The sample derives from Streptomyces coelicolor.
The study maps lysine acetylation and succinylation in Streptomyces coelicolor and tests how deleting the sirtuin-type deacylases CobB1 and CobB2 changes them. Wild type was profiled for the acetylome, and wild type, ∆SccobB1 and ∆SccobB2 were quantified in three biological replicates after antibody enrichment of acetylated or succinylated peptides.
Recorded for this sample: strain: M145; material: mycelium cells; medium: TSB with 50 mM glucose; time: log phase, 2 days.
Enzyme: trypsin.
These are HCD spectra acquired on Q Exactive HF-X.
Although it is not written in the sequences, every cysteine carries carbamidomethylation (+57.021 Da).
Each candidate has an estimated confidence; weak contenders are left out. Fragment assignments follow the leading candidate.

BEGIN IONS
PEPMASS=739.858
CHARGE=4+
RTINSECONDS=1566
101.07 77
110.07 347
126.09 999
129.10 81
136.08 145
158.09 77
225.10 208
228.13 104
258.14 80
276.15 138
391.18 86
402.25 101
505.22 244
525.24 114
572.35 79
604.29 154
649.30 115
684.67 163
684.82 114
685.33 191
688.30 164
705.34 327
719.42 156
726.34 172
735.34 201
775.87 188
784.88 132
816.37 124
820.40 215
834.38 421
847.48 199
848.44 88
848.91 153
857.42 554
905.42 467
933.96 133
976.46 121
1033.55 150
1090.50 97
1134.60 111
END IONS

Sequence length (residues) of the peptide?
27 residues in total.

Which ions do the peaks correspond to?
{"276.15": "y2", "391.18": "y3", "505.22": "y4", "604.29": "y5", "705.34": "y6", "834.38": "y7", "905.42": "y8", "976.46": "y9", "1090.50": "y10", "225.10": "b2", "525.24": "b5", "688.30": "b6", "649.30": "b11++", "684.82": "b12++", "735.34": "b13++", "784.88": "b14++", "820.40": "b15++", "848.91": "b16++", "933.96": "b17++", "684.67": "b19+++", "129.10": "y1-H2O", "258.14": "y2-H2O", "816.37": "y7-H2O", "726.34": "b13-H2O++", "775.87": "b14-H2O++", "228.13": "int(GK(+42.01))", "101.07": "imm(Q)", "110.07": "imm(H)", "126.09": "imm(K(ac)-NH3)", "136.08": "imm(Y)"}

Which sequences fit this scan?
HSATQYPDIFHATVAGK(+42.01)NAAETVNDEK
Certainty: high

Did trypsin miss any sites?
Zero missed sites.

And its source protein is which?
Malate dehydrogenase (mdh, Q9K3J3), residues 188 to 214.

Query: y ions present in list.
y2, y3, y4, y5, y6, y7, y8, y9 and y10.

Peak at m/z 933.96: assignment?
m/z 933.96 is due to b17++, that is, the first 17 residues (HSATQYPDIFHATVAGK), charge 2+.